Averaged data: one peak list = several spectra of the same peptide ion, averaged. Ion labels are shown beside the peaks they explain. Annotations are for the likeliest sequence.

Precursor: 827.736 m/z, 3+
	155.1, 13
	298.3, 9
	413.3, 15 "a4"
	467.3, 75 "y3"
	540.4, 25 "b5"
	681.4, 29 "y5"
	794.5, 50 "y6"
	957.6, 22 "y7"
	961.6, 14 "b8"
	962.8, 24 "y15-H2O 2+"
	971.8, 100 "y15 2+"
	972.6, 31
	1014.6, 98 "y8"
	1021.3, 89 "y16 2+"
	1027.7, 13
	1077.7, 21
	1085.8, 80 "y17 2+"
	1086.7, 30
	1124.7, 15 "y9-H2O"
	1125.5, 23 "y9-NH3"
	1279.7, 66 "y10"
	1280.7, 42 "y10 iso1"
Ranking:
1. TPLEVYEELQHQGYLVDYER (0.99)
PTMs: none; Residues the ladder does not order: T1-L3, Y6-E8, L9-Q10, H11-Q12, V16-D17, Y18-R20

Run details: The biological material was derived from Zea mays. Fragmentation method: HCD. MS2 resolution: low (0.5 m/z tolerance).